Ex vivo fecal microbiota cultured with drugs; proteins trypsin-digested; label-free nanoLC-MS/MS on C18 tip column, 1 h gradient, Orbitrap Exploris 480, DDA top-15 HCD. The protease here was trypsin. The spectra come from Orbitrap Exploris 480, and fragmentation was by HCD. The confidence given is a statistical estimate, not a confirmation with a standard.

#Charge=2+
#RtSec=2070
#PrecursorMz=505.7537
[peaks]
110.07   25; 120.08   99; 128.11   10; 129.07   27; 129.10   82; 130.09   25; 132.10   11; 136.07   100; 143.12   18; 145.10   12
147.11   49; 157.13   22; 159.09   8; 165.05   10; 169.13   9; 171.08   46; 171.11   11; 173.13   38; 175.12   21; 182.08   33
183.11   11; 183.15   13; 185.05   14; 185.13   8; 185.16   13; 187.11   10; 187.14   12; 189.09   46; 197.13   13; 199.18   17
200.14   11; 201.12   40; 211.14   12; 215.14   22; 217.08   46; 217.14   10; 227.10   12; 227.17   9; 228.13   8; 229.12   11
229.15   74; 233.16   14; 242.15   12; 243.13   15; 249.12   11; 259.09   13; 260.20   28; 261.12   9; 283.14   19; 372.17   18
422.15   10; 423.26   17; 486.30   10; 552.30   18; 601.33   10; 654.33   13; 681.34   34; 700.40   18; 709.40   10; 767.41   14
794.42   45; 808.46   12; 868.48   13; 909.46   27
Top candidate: TDLEEYLK, near certain
Modified residues: none
Molecular formula: C45H71N9O17
Calculated mass: 1009.4968 Da
Precursor error: -3.9 ppm
Bonds covered: 7 of 7
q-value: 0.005
Residues the ladder does not order: none
What each peak is:
136.07: imm(Y)
129.10: y1-H2O
147.11: y1
189.09: a2
217.08: b2
794.42: y6
681.34: y5
260.20: y2
909.46: y7
130.09: y1-NH3
552.30: y4
372.17: LEE internal
423.26: y3
422.15: EEY internal